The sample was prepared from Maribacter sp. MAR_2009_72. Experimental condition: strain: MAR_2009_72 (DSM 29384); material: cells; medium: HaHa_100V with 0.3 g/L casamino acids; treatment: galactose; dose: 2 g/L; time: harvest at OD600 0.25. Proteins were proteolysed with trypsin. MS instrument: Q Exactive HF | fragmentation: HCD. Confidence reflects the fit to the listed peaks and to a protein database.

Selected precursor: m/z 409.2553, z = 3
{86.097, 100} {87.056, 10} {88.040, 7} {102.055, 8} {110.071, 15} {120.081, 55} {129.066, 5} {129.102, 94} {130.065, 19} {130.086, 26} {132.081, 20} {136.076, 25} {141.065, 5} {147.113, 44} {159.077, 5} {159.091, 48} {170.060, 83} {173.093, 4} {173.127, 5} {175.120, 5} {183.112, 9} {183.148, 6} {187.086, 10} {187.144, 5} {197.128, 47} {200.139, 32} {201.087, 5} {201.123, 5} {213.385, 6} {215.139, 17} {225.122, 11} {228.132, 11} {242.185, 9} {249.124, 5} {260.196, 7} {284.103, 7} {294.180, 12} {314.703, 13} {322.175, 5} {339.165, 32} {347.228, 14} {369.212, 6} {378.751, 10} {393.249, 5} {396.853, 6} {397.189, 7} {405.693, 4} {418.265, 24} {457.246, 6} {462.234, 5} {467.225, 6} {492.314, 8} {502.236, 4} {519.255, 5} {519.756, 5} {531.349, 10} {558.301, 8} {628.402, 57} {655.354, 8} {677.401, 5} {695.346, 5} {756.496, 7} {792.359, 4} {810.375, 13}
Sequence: ELNLKPLASIK
Reliability: 99%
Modifications: none; Calculated monoisotopic mass: 1224.7442 Da; Measured neutral mass: 1224.744 Da
Peak annotations:
{86.097, 100}(Imm-L/I) {87.056, 10}(Imm-N) {88.040, 7}(unassigned) {102.055, 8}(a1) {110.071, 15}(unassigned) {120.081, 55}(unassigned) {129.066, 5}(unassigned) {129.102, 94}(y1-H2O) {130.065, 19}(unassigned) {130.086, 26}(y1-NH3) {132.081, 20}(unassigned) {136.076, 25}(unassigned) {141.065, 5}(unassigned) {147.113, 44}(y1) {159.077, 5}(unassigned) {159.091, 48}(unassigned) {170.060, 83}(unassigned) {173.093, 4}(unassigned) {173.127, 5}(unassigned) {175.120, 5}(unassigned) {183.112, 9}(unassigned) {183.148, 6}(unassigned) {187.086, 10}(unassigned) {187.144, 5}(unassigned) {197.128, 47}(unassigned) {200.139, 32}(unassigned) {201.087, 5}(unassigned) {201.123, 5}(y4-NH3++) {213.385, 6}(unassigned) {215.139, 17}(a2) {225.122, 11}(b2-H2O) {228.132, 11}(unassigned) {242.185, 9}(y2-H2O) {249.124, 5}(unassigned) {260.196, 7}(y2) {284.103, 7}(unassigned) {294.180, 12}(unassigned) {314.703, 13}(y6++) {322.175, 5}(unassigned) {339.165, 32}(b3-H2O) {347.228, 14}(y3) {369.212, 6}(PLAS internal) {378.751, 10}(y7++) {393.249, 5}(unassigned) {396.853, 6}(unassigned) {397.189, 7}(unassigned) {405.693, 4}(unassigned) {418.265, 24}(y4) {457.246, 6}(unassigned) {462.234, 5}(unassigned) {467.225, 6}(unassigned) {492.314, 8}(y9++) {502.236, 4}(unassigned) {519.255, 5}(unassigned) {519.756, 5}(unassigned) {531.349, 10}(y5) {558.301, 8}(unassigned) {628.402, 57}(y6) {655.354, 8}(unassigned) {677.401, 5}(b6-H2O) {695.346, 5}(unassigned) {756.496, 7}(y7) {792.359, 4}(unassigned) {810.375, 13}(unassigned)